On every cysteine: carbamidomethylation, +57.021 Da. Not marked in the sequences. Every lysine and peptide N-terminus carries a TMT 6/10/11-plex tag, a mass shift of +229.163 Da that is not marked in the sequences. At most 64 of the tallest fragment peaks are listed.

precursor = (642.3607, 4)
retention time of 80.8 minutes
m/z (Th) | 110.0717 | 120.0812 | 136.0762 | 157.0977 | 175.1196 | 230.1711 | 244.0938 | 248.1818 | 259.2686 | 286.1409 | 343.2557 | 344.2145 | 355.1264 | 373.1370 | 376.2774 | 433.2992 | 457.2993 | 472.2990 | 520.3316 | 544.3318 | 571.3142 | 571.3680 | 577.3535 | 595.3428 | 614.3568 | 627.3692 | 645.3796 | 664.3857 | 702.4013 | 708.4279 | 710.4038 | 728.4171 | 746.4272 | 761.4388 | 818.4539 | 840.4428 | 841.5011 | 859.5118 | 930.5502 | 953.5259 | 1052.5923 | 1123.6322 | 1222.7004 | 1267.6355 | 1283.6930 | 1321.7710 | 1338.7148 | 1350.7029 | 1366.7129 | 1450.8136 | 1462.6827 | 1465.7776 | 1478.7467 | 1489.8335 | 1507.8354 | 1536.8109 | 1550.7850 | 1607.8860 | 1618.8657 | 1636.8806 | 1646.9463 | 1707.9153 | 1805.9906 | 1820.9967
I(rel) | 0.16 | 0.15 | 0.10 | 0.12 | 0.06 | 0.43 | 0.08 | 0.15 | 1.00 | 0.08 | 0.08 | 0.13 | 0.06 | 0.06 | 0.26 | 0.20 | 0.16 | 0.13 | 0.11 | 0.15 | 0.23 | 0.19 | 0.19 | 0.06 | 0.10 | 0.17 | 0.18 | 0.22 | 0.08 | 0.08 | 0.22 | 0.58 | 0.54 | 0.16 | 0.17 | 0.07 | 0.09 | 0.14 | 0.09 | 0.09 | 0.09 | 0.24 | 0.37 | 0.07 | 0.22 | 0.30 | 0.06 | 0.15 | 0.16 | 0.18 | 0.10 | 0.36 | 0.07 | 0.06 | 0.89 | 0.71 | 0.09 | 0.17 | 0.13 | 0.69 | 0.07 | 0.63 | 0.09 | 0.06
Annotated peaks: 376.28 = y1 +K, 433.30 = y2 +G, 520.33 = y3 +S, 577.35 = y4 +G, 664.39 = y5 +S, 761.44 = y6 +P, 818.45 = y7 +G, 1450.81 = y13, 1507.84 = y14 +G, 1636.88 = y15 +E, 1707.92 = y16 +A, 1821.00 = y17 +I, 344.21 = b1 +N, 457.30 = b2 +I, 544.33 = b3 +S, 645.38 = b4 +T, 746.43 = b5 +T, 859.51 = b6 +I, 930.55 = b7 +A, 1267.64 = b10 +EGE(na), 1366.71 = b11 +V, 1465.78 = b12 +V, 1536.81 = b13 +A, 1805.99 = b16 +VIG, 1489.83 = y14-H2O, 627.37 = b4-H2O, 728.42 = b5-H2O, 841.50 = b6-H2O, 1618.87 = b14-NH3, 1338.71 = a11, 230.17 = intact tag
Shortlist: {"NISTTIAEGEVVAVIGPSGSGK, carrying a sodium ion in place of a proton (+21.982 Da) at an undetermined site": "fairly high"}
Protein match: Arginine transport ATP-binding protein ArtM (artM, P54537) | Protein's organism: Bacillus subtilis | Measured neutral mass: 2565.414 Da

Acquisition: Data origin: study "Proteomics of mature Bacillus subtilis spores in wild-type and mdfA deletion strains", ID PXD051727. The sample under study is from Bacillus subtilis PY79. The sample: strain: PY79; material: mature spores; extract: high pH reversed-phase peptide fraction; fraction: 4. Digestion protease: trypsin. Analysis was carried out on Orbitrap Fusion.